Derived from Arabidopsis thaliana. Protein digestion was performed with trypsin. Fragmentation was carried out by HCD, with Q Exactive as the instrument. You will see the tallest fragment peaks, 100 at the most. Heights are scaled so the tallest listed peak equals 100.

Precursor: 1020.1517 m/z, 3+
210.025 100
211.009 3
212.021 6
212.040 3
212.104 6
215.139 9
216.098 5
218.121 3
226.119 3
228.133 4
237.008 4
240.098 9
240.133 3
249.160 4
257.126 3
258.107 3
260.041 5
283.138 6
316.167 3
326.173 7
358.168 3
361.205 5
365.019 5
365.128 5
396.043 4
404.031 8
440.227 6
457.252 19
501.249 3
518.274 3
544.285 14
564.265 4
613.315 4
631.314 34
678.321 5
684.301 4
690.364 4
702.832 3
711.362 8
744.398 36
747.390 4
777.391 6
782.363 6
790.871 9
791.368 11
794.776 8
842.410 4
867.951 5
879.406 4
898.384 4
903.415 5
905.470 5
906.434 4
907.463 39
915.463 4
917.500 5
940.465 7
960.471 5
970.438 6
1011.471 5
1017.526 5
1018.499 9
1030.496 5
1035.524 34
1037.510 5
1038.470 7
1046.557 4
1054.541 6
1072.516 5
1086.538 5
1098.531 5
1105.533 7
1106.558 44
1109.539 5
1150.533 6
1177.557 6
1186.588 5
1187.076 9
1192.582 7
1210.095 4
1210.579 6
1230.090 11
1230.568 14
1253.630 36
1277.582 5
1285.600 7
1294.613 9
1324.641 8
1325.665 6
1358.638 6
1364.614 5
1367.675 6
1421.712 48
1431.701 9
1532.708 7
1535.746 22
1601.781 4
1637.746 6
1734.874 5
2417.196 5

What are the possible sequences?
LTEQQSC(+57.02)LC(+57.02)GFAKNPAFAQYISSPNAR, 99%

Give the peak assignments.
212.104 int. NP | 215.139 b2 | 216.098 int. QS | 240.098 int. EQ-H2O | 257.126 int. QQ | 258.107 int. EQ | 283.138 int. NPA | 316.167 y6 2+ | 326.173 b3-H2O | 365.128 int. C(+57.02)GF | 440.227 y4-NH3 | 457.252 y4 | 518.274 y9 2+ | 544.285 y5 | 613.315 y6-H2O | 631.314 y6 | 678.321 int. PAFAQY | 711.362 y13 2+ | 744.398 y7 | 867.951 y16 2+ | 903.415 b16 2+ | 907.463 y8 | 1017.526 y9-H2O | 1018.499 y9-NH3 | 1035.524 y9 | 1106.558 y10 | 1177.557 y21-H2O 2+ | 1186.588 y21 2+ | 1230.090 y22 2+ | 1253.630 y11 | 1285.600 y23-NH3 2+ | 1324.641 y12 | 1421.712 y13 | 1535.746 y14 | 1637.746 b14 | 1734.874 y16

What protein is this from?
At1g66850 (At1g66850, Q9C9N7), residues 63 to 89 (not unique: other genes encoding it, 1).